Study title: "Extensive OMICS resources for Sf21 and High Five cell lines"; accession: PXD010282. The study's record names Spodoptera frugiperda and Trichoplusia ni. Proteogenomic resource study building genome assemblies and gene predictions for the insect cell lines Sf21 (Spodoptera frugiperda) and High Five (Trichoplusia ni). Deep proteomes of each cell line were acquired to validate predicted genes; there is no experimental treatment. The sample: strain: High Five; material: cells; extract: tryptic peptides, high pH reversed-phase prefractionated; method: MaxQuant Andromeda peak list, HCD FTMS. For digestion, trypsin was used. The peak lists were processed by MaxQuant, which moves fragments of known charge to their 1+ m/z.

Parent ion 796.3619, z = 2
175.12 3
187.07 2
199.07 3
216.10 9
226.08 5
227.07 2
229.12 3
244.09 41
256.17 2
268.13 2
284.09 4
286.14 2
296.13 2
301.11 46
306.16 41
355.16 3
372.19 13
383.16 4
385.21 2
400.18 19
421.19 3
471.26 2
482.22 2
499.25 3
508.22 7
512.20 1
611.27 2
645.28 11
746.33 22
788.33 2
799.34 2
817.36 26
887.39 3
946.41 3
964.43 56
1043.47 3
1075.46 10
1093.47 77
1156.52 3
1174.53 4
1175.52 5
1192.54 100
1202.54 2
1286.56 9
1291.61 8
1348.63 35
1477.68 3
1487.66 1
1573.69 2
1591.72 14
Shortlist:
#1 NEGVVEFATHSDMR: 0.99
Mods: none
Chemical formula: C66H102N20O24S
Error: -0.3 ppm
Backbone bonds with an ion: 13 of 13
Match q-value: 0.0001
Neutral mass: 1590.709 Da
Stretches of unproven order: none
Fragment ions:
175.12 3 y1
187.07 2 int. EG
199.07 3 none
216.10 9 a2
226.08 5 b2-H2O
227.07 2 b2-NH3
229.12 3 int. VE
244.09 41 b2
256.17 2 int. GVV
268.13 2 int. EGV-H2O
284.09 4 b3-NH3
286.14 2 int. EGV
296.13 2 none
301.11 46 b3
306.16 41 y2
355.16 3 none
372.19 13 a4
383.16 4 b4-NH3
385.21 2 int. EGVV
400.18 19 b4
421.19 3 y3
471.26 2 a5
482.22 2 b5-NH3
499.25 3 b5
508.22 7 y4
512.20 1 none
611.27 2 b6-NH3
645.28 11 y5
746.33 22 y6
788.33 2 none
799.34 2 none
817.36 26 y7
887.39 3 none
946.41 3 none
964.43 56 y8
1043.47 3 none
1075.46 10 y9-H2O
1093.47 77 y9
1156.52 3 none
1174.53 4 y10-H2O
1175.52 5 y10-NH3
1192.54 100 y10
1202.54 2 none
1286.56 9 b12
1291.61 8 y11
1348.63 35 y12
1477.68 3 y13
1487.66 1 none
1573.69 2 none
1591.72 14 precursor